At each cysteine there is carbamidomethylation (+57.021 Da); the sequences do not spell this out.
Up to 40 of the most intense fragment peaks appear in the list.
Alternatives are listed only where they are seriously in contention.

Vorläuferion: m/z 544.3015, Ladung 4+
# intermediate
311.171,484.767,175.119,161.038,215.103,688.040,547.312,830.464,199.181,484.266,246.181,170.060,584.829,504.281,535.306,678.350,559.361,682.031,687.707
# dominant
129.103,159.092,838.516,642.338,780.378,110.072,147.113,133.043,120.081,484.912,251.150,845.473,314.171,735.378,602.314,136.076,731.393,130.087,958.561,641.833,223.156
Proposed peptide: IIRPFFLKHESQMDSVVK, probability 0.90
Mods: none
Monoisotopic mass: 2173.1718 Da
Matched intensity: 29%
Backbone bonds with an ion: 5 of 17
Protein match: Receptor expression-enhancing protein 5 (REEP5, Q00765)
Position in protein: 140-157
Protein's organism: Homo sapiens
Residues the ladder does not order: I2-Q12, D14-V16
Marked peaks: {"y1-H2O": 129.103, "imm. H": 110.072, "y1": 147.113, "imm. F": 120.081, "y1-NH3": 130.087, "y17+++ 13C": 688.040, "y5": 547.312, "a2": 199.181, "y2": 246.181, "y6": 678.350, "y17+++": 687.707}

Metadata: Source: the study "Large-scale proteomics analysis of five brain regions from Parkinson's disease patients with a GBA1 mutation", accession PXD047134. Species: Homo sapiens. Tissue lysed in 5% SDS, S-Trap digestion with trypsin, nanoUPLC C18 (T3 HSS) 150 min gradient, Q Exactive HFX, data-dependent acquisition Top20. Sample conditions: material: brain tissue; clinical group: idiopathic Parkinson's disease. The peptides come from proteins digested with trypsin. The method of fragmentation was HCD.